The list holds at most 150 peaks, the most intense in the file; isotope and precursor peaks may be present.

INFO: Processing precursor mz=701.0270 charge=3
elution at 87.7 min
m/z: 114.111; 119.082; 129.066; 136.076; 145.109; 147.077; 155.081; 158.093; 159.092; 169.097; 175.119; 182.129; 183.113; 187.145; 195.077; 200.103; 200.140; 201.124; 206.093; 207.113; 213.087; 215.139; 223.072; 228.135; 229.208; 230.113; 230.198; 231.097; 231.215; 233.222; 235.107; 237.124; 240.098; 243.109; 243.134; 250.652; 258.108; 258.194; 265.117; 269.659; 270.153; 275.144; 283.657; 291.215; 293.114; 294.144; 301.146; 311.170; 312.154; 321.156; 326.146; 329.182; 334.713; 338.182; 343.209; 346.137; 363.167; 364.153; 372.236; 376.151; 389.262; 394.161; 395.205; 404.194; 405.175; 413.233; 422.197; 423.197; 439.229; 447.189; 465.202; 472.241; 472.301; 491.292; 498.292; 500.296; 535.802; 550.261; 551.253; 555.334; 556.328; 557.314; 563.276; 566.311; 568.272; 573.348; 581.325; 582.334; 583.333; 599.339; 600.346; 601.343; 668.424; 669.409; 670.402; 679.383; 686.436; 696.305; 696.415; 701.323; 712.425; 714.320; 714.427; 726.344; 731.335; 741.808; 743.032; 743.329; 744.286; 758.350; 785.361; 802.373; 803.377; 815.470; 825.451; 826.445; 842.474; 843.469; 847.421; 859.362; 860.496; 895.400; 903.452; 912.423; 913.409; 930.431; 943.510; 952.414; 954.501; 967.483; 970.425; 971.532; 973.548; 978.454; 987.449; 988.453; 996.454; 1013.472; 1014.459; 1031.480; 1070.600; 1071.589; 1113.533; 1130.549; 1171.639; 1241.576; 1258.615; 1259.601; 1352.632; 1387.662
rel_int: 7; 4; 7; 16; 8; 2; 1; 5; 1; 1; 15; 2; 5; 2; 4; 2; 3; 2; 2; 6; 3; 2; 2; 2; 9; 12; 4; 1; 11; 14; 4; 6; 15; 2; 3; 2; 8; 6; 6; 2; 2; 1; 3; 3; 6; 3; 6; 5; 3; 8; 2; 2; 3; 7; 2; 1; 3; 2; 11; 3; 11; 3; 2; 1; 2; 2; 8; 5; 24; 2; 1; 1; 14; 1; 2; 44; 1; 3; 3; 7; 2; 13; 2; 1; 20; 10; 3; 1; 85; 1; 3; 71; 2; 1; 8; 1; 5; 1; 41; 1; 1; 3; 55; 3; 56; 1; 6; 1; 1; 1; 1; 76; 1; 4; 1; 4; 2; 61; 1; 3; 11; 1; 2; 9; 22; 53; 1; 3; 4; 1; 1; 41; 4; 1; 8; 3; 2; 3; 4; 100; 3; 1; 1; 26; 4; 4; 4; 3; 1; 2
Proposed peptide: (itraq4)-LNQTIEQVTQAYETYR, probability 0.99
Modifications: an iTRAQ 4-plex tag on the N-terminus | Precursor mass error: -0.8 ppm | Share of listed intensity explained: 81% | Bond coverage: 15 of 15 | Protein's organism: Neisseria gonorrhoeae | Measured neutral mass: 2100.059 Da | Order not fixed by the main ion series: none
Peak labels: 1031.480 [y(8)], 583.333 [b(4)-H2O], 802.373 [y(6)], 601.343 [b(4)], 843.469 [b(6)], 731.335 [y(5)], 714.427 [b(5)], 930.431 [y(7)], 500.296 [b(3)], 971.532 [b(7)], 696.415 [b(5)-H2O], 1130.549 [y(9)], 439.229 [y(3)], 913.409 [y(7)-NH3], 568.272 [y(4)], 136.076 [immonium Y], 175.119 [y(1)], 240.098 [internal EQ-H2O], 472.301 [a(3)], 230.113 [internal QT], 372.236 [b(2)], 573.348 [a(4)], 912.423 [y(7)-H2O], 145.109 [whole tag], 321.156 [y(2)-NH3], 258.108 [internal EQ], 338.182 [y(2)], 114.111 [reporter ion], 258.194 [b(1)], 265.117 [internal TY], 237.124 [internal TY-CO], 207.113 [internal AY-CO], 293.114 [internal YE], 183.113 [internal VT-H2O], 686.436 [a(5)], 311.170 [internal QVT-H2O], 158.093 [y(1)-NH3], 1241.576 [y(10)-NH3], 1258.615 [y(10)], 1014.459 [y(8)-NH3], 235.107 [internal AY], 954.501 [b(7)-NH3], 1171.639 [b(9)], 815.470 [a(6)], 230.198 [a(1)], 826.445 [b(6)-NH3], 550.261 [y(4)-H2O], 363.167 [internal QAY], 213.087 [internal ET-H2O], 1070.600 [b(8)], 243.134 [internal IE], 376.151 [internal YET-H2O], 200.140 [internal QV-CO], 1013.472 [y(8)-H2O], 394.161 [internal YET], 201.124 [internal VT], 364.153 [internal AYE], 200.103 [internal QA], 228.135 [internal QV], 243.109 [internal NQ], 329.182 [internal QVT], 187.145 [internal TI-CO], 215.139 [internal TI], 231.097 [internal ET], 803.377 [y(6) isotope], 472.241 [internal QTIE], 346.137 [internal AYE-H2O]
Apparently also in the isolation window: (itraq4)-WTMYIQVMPEADAEK(itraq4) (3+), giving 291.215 [y(1)], 491.292 [y(3)], 563.276 [b(3)], 726.344 [b(4)], 903.452 [y(7)], 967.483 [b(6)]

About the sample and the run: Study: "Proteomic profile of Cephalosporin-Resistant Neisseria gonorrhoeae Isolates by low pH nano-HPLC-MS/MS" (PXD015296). Species: Neisseria gonorrhoeae. The sample: material: cells; medium: GC agar; time: 20 h growth; extract: whole-cell lysate, tryptic peptides; itraq channels: reference strain ATCC 49226 (114) and three cephalosporin-resistant clinical isolates (115, 116, 117). Proteolytic enzyme: trypsin. Spectrometer: Q Exactive.